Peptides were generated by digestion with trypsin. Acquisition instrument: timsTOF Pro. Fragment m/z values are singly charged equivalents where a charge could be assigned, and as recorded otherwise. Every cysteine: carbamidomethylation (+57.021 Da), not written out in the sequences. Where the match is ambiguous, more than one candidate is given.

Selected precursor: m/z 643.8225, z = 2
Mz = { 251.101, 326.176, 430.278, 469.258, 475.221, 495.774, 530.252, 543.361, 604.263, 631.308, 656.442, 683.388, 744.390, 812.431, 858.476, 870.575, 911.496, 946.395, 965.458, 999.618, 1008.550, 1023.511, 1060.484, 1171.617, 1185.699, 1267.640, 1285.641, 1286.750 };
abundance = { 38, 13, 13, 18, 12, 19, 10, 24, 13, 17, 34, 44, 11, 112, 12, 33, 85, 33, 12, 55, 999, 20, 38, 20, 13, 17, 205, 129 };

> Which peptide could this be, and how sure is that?
1. DYPVEK[+86.0368]FFR (prob. 90%)

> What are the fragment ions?
251.101 (a2) | 469.258 (y3) | 475.221 (b4) | 495.774 (y7-H2O++) | 604.263 (b5) | 683.388 (y4) | 812.431 (y5) | 911.496 (y6) | 965.458 (b7) | 1008.550 (y7) | 1171.617 (y8)

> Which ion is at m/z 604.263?
The annotation at m/z 604.263 is b5, which stands for the first 5 residues (DYPVE), charge 1+.

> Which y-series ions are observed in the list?
y3, y4, y5, y6, y7 and y8.